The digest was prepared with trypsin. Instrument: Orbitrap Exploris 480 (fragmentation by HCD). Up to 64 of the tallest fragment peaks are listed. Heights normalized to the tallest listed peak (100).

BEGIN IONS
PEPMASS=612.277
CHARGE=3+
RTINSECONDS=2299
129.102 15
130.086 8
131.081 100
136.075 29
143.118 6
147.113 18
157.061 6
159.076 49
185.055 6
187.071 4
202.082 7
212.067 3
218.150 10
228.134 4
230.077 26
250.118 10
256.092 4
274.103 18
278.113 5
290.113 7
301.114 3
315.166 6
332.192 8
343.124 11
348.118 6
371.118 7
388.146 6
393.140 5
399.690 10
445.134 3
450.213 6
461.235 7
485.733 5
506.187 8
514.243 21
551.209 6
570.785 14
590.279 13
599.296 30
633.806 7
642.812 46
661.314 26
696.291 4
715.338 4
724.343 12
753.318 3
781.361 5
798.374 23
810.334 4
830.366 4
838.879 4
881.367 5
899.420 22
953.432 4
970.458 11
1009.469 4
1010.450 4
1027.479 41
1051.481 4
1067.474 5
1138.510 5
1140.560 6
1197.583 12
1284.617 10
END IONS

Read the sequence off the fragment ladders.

Converting the precursor at m/z 612.277 (3+) to neutral mass gives 1833.809 Da.

y ladder from the C-terminus, baseline water + proton = 19.018:
y1 147.113: +128.095 = K
y2 218.150: +71.037 = A
y3 332.192: +114.042 = N
y4 461.235: +129.043 = E
y5 590.279: +129.044 = E
y6 661.314: +71.035 = A
y7 798.374: +137.060 = H
y8 899.420: +101.046 = T
y9 970.458: +71.038 = A
y10 1027.479: +57.021 = G
y11 1140.560: +113.081 = L/I
y12 1197.583: +57.023 = G
y13 1284.617: +87.034 = S
From the final y ion to the whole peptide (MH+): 550.20 = an unassigned stretch

The b-ion series, read from the N-terminus, with a start of 1.007 (one proton):
b2 159.076: +158.069 = a gap (could be A + S, or G + T, in either order)
b3 274.103: +115.027 = D
b4 388.146: +114.043 = N
b5 551.209: +163.063 = Y

So far the sequence reads [158.069]DNYSGLGATHAEENAK, with masses in place of the unread parts. Each L may be isoleucine.

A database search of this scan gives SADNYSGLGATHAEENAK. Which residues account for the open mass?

SA weighs 158.069, for the gap of 158.069.
Whole peptide: calculated 1833.813 Da, measured 1833.809.

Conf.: near certain
Marked peaks: 129.10 y1-H2O, 130.09 y1-NH3, 131.08 a2, 136.08 imm(Y), 147.11 y1, 159.08 b2, 187.07 AD internal, 202.08 DN-CO internal, 218.15 y2, 228.13 GLG internal, 230.08 DN internal, 250.12 NY-CO internal, 256.09 b3-H2O, 274.10 b3, 278.11 NY internal, 301.11 ADN internal, 315.17 y3-NH3, 332.19 y3, 371.12 b4-NH3, 388.15 b4, 393.14 DNY internal, 399.69 y7²⁺, 450.21 y8²⁺, 461.24 y4, 485.73 y9²⁺, 514.24 y10²⁺, 551.21 b5, 570.79 y11²⁺, 590.28 y5, 599.30 y12²⁺, 633.81 y13-H2O²⁺, 642.81 y13²⁺, 661.31 y6, 715.34 y14-H2O²⁺, 724.34 y14²⁺, 781.36 y15²⁺, 798.37 y7, 830.37 y16-NH3²⁺, 838.88 y16²⁺, 899.42 y8, 953.43 y9-NH3, 970.46 y9, 1009.47 y10-H2O, 1010.45 y10-NH3, 1027.48 y10, 1140.56 y11, 1197.58 y12, 1284.62 y13